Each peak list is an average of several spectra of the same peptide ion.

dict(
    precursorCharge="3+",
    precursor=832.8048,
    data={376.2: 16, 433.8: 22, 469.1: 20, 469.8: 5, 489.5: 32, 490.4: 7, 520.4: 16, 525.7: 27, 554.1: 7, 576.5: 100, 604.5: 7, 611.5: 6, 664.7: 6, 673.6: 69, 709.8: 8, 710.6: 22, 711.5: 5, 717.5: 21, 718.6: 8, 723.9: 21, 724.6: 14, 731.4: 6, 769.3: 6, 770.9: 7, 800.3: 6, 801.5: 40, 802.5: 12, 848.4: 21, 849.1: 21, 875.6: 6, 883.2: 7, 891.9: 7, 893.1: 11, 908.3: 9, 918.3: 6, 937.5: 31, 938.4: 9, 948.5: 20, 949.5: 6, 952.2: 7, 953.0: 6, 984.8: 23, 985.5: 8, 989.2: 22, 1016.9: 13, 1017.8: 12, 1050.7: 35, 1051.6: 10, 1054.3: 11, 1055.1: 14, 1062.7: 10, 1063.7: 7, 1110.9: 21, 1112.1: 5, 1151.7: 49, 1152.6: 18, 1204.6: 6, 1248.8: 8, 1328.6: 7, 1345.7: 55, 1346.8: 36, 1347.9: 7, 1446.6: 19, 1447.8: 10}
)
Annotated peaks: y4 at 520.4 | y7 at 801.5 | y8 at 948.5 | y9 at 1062.7 | y11 at 1345.7 | y11 2+ at 673.6 | y12 at 1446.6 | y12 2+ at 723.9 | b4 at 611.5 | b7 2+ at 433.8 | b8 at 937.5 | b9 at 1050.7 | b10 at 1151.7 | b10 2+ at 576.5 | b11 at 1248.8 | b17 2+ at 989.2 | b18 2+ at 1055.1 | b19 2+ at 1110.9 | y11-NH3 at 1328.6 | b14 2+ or b7-H2O at 848.4 | y7 M+1 at 802.5 | b8 M+1 at 938.4 | y8 M+1 at 949.5 | b9 M+1 at 1051.6 | y9 M+1 at 1063.7 | b10 M+1 at 1152.6 | y11 M+1 at 1346.8 | y12 M+1 at 1447.8
Suggested sequence: [TMT6plex]-QPVGVVGAITPWNFPLAMITR [firm]
PTMs: a TMT 6/10/11-plex tag on the N-terminus | Monoisotopic mass: 2495.3926 Da

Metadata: The origin of the sample is Zea mays. How were the ions fragmented? By CID. Low-resolution MS/MS; allow 0.5 m/z on fragment masses.